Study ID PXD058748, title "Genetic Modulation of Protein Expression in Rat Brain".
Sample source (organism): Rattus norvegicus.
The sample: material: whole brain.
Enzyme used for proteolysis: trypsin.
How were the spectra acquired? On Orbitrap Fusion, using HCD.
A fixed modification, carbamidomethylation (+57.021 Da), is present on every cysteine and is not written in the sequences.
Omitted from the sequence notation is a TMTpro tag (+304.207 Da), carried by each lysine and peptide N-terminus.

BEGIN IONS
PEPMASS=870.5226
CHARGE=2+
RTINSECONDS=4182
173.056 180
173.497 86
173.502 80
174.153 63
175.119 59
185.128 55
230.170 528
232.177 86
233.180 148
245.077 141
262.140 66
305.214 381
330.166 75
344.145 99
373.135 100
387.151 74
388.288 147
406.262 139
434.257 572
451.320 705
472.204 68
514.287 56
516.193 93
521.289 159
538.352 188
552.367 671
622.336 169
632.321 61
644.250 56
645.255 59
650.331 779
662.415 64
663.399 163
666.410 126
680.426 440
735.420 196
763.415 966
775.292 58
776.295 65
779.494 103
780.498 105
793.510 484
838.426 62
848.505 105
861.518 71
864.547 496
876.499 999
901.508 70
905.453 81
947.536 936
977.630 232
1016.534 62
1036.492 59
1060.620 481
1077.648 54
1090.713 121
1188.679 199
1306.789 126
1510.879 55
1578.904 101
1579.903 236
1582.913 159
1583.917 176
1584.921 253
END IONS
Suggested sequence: ESELLALQTK
Estimated confidence: very strong
Modified residues: only the fixed ones
Monoisotopic mass: 1739.0326 Da
Precursor error: -1.1 ppm
Explained intensity: 70%
Backbone bonds with an ion: 9 of 9
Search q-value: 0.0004
Measured neutral mass: 1739.031 Da
Residues the ladder does not order: none
Annotated peaks: internal LA (185.128); whole tag (305.214); internal SEL (330.166); a1 (406.262); b1 (434.257); y1 (451.320); b2 (521.289); y2 (552.367); a3 (622.336); b3-H2O (632.321); b3 (650.331); y3-H2O (662.415); y3-NH3 (663.399); y3 (680.426); a4 (735.420); b4 (763.415); y4 (793.510); a5 (848.505); precursor-H2O^2+ (861.518); y5 (864.547); b5 (876.499); b6 (947.536); y6 (977.630); b7 (1060.620); y7 (1090.713); b8 (1188.679); y9 (1306.789)